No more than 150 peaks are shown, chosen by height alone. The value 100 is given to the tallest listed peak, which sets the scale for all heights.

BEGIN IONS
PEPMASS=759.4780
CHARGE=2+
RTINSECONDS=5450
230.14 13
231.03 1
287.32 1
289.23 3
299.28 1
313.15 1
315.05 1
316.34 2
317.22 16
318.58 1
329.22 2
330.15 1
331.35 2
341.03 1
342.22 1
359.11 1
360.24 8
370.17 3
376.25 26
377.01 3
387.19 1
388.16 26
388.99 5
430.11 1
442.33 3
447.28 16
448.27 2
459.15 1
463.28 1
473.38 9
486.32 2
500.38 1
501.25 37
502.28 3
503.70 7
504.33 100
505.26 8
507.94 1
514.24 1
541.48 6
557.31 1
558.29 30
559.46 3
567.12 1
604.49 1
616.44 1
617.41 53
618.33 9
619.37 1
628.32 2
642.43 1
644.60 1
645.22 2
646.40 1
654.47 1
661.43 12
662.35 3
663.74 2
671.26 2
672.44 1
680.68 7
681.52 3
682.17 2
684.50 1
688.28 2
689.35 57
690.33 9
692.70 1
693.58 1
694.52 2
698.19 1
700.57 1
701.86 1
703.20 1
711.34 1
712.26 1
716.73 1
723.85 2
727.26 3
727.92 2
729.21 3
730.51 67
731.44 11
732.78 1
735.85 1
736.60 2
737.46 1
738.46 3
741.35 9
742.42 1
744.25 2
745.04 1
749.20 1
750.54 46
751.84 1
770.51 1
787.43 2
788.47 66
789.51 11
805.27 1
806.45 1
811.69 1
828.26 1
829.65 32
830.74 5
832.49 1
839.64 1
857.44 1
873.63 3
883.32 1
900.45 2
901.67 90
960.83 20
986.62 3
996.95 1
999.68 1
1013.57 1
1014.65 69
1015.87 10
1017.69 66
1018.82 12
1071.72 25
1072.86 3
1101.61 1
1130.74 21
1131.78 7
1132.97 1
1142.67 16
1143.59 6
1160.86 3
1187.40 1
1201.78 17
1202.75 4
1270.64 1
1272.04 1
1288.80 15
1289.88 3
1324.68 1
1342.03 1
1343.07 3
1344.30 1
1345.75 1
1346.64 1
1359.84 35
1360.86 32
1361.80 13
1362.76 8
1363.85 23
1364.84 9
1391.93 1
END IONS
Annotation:
| m/z | ion |
|---|---|
| 376.25 | y1 |
| 447.28 | y2 |
| 504.33 | y3 |
| 617.41 | y4 |
| 730.51 | y5 |
| 829.65 | y6 |
| 1017.69 | y8 |
| 1130.74 | y9 |
| 1201.78 | y10 |
| 317.22 | b1 |
| 388.16 | b2 |
| 501.25 | b3 |
| 558.29 | b4 |
| 689.35 | b5 |
| 788.47 | b6 |
| 901.67 | b7 |
| 1014.65 | b8 |
| 1071.72 | b9 |
| 1142.67 | b10 |
| 486.32 | y3-H2O |
| 370.17 | b2-H2O |
| 289.23 | a1 |
| 360.24 | a2 |
| 473.38 | a3 |
| 661.43 | a5 |
| 873.63 | a7 |
| 986.62 | a8 |
| 750.54 | p-H2O++ |
| 388.99 | b2 13C |
| 448.27 | y2 13C |
| 502.28 | b3 13C |
| 505.26 | y3 13C |
| 559.46 | b4 13C |
| 618.33 | y4 13C |
| 690.33 | b5 13C |
| 731.44 | y5 13C |
| 789.51 | b6 13C |
| 830.74 | y6 13C |
| 1018.82 | y8 13C |
| 1072.86 | b9 13C |
| 1131.78 | y9 13C |
| 1143.59 | b10 13C |
| 1202.75 | y10 13C |
Ranking:
1. [TMT6plex]-SALGMVLLGAK[TMT6plex] - 99%
PTMs: a TMT 6/10/11-plex tag on the N-terminus and a TMT 6/10/11-plex tag on K11 | Chemical formula: C63[13C]8H126N14[15N]2O17S | Theoretical neutral mass: 1516.9417 Da | Explained intensity: 75% | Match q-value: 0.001 | Observed mass: 1516.941 Da

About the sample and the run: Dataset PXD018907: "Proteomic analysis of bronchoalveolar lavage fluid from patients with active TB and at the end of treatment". Sampled organism(s): Homo sapiens. The sample: material: bronchoalveolar lavage fluid supernatant; mixed groups: active TB pretreatment and end of treatment in one TMT set; extract: albumin and IgG depleted, C18 StageTip fractionated peptides; fraction: fraction 10. The proteins underwent trypsin digestion. Which instrument and fragmentation? Orbitrap Fusion Lumos and CID. Expect fragment mass errors of up to 0.5 m/z.